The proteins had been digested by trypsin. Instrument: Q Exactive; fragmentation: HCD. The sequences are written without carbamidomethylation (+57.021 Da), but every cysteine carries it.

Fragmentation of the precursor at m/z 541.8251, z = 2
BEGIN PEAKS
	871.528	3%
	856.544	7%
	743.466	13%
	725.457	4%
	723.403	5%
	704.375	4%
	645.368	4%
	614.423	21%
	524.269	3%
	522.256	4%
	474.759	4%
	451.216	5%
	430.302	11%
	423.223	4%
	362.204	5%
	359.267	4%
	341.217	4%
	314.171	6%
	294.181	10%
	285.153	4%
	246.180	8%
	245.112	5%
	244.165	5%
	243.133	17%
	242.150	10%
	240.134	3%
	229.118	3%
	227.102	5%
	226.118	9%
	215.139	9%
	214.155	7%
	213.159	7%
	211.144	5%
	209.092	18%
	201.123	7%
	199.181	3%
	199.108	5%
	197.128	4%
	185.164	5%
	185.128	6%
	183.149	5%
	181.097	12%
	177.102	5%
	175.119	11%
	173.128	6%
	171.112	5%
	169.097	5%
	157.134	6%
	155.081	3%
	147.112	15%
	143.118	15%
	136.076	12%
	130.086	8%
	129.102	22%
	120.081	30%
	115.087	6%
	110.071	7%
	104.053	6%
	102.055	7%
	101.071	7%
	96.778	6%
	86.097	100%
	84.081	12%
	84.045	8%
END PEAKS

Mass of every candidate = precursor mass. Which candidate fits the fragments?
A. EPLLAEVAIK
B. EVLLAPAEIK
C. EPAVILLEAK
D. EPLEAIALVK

(D)

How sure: confident, 99%
Peak identities: 86.097 = immonium L/I | 129.102 = y1-H2O | 614.423 = y6 | 209.092 = b2-H2O | 243.133 = LE internal | 147.112 = y1 | 743.466 = y7 | 84.081 = immonium K-NH3 | 430.302 = y4 | 215.139 = LE-CO internal | 84.045 = immonium E-H2O | 130.086 = y1-NH3 | 246.180 = y2 | 102.055 = a1 | 856.544 = y8 | 213.159 = LV internal | 185.128 = AI internal | 314.171 = LEA internal | 157.134 = AI-CO internal | 185.164 = LV-CO internal | 183.149 = PL-CO internal | 211.144 = PL internal | 227.102 = b2 | 451.216 = b4-H2O | 199.108 = a2 | 522.256 = b5-H2O | 725.457 = y7-H2O | 359.267 = y3